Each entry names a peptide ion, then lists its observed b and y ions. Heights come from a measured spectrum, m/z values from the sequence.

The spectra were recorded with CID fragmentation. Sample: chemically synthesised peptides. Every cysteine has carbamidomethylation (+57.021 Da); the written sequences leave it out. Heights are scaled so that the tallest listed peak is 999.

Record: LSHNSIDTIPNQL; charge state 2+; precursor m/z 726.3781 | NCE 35
260.160[20] y2|374.203[10] y3|384.188[20] b7++|471.256[719] y4|584.340[60] y5|596.801[30] b11++|626.320[10] y11++|652.341[160] b6|660.831[210] b12++|669.836[90] y12++
685.388[20] y6|767.368[40] b7|800.415[20] y7|868.416[70] b8|981.500[999] b9|1192.596[30] b11

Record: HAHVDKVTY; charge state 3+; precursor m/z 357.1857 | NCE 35
173.585[183] b3++|182.081[830] y1|209.103[408] b2|223.119[98] b4++|280.632[225] b5++|283.129[225] y2|313.163[28] y5++|344.680[211] b6++|346.162[394] b3|362.697[42] y6++
382.197[14] y3|394.214[478] b7++|431.227[98] y7++|444.738[999] b8++|445.231[436] b4|466.745[225] y8++|510.292[211] y4|560.258[84] b5|625.319[647] y5|688.353[42] b6
724.388[70] y6

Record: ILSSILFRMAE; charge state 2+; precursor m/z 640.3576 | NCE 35
219.098[90] y2|227.175[90] b2|314.207[50] b3|327.157[20] y5++|350.138[100] y3|383.699[110] y6++|401.239[120] b4|440.241[20] y7++|465.792[130] b8++|483.758[10] y8++
506.239[420] y4|514.324[539] b5|527.273[160] y9++|531.312[150] b9++|566.831[719] b10++|583.816[20] y10++|627.408[190] b6|653.308[629] y5|766.392[999] y6|774.476[100] b7
879.476[110] y7|930.577[320] b8|966.508[100] y8|1053.540[500] y9|1061.618[310] b9|1132.655[230] b10|1166.624[20] y10

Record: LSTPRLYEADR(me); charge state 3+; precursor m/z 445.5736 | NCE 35
189.135[10] y1|201.123[110] b2|302.171[20] b3|304.162[10] y2|334.708[40] b6++|375.199[50] y3|480.761[20] b8++|504.241[40] y4|516.280[10] b9++|517.275[410] y8++
555.325[30] b5|567.799[999] y9++|573.793[20] b10++|611.315[230] y10++

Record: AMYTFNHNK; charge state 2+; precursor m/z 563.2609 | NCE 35
203.085[118] b2|261.156[206] y2|366.148[88] b3|380.690[88] y6++|398.215[59] y3|462.222[999] y7++|467.196[88] b4|490.208[88] b8++|512.258[264] y4|527.742[323] y8++
614.264[59] b5|659.326[294] y5|760.374[470] y6|865.366[147] b7|923.437[470] y7|979.409[206] b8

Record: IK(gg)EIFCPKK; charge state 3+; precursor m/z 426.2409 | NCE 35
147.113[110] y1|186.634[70] y3++|243.140[50] b3++|266.649[100] y4++|275.208[90] y2|299.682[30] b4++|340.183[180] y5++|356.229[120] b2|372.261[929] y3|373.216[250] b5++
396.725[350] y6++|453.231[80] b6++|461.247[310] y7++|485.272[190] b3|532.291[450] y4|565.805[40] b8++|582.316[999] y8++|598.356[400] b4|679.360[220] y5|745.424[290] b5
792.444[80] y6|905.455[80] b6|921.486[40] y7

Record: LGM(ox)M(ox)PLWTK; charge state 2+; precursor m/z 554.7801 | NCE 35
248.160[290] y2|318.148[170] b3|396.210[10] y6++|434.240[470] y3|465.184[340] b4|469.727[929] y7++|498.238[340] y8++|547.324[50] y4|562.236[30] b5|644.377[999] y5
675.320[260] b6|791.412[490] y6|861.400[360] b7|938.447[80] y7|962.447[120] b8|995.469[170] y8

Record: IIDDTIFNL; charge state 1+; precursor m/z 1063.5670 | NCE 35
342.202[30] b3|393.213[60] y3|457.229[190] b4|506.297[60] y4|558.277[659] b5|607.345[50] y5|671.361[999] b6|722.372[60] y6|818.429[779] b7|837.399[100] y7
932.472[989] b8|950.483[50] y8

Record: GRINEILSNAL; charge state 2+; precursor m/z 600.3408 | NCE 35
203.139[30] y2|317.182[20] y3|404.214[110] y4|441.257[20] b4|442.253[10] b8++|499.275[60] b9++|517.298[140] y5|534.793[999] b10++|570.299[40] b5|571.830[10] y10++
630.382[20] y6|683.383[150] b6|796.468[260] b7|883.500[60] b8|997.543[60] b9|1068.580[20] b10